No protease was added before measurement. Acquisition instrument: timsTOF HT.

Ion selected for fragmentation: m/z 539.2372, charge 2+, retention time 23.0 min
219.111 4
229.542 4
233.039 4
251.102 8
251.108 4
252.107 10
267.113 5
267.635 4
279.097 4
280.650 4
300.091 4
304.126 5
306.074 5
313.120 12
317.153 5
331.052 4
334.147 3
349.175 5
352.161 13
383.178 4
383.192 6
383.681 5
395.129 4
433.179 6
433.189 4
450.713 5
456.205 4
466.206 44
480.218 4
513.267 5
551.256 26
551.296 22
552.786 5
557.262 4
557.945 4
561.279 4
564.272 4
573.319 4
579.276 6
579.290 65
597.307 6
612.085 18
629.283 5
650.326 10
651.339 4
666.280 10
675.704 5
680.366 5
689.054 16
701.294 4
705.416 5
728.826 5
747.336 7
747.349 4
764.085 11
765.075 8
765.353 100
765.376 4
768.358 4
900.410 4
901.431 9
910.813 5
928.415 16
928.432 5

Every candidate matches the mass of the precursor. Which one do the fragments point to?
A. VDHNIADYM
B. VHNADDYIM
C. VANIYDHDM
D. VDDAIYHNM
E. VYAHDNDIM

VDHNIADYM, candidate A. b and y ion matches: 8 for A, 1 for B, 1 for C, 1 for D and 1 for E.

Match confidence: very high
Peaks accounted for: b7 (765.353), b5 (579.290), b4 (466.206), a5 (551.296), b8 (928.415), b3 (352.161), y2 (313.120), b6 (650.326), int(HN) (252.107), int(DY-CO) (251.102), b7-H2O (747.336), b6-NH3(2+) (317.153), b7(2+) (383.178), int(DHNI) (480.218), int(DY) (279.097), b5-H2O (561.279), b3-H2O (334.147)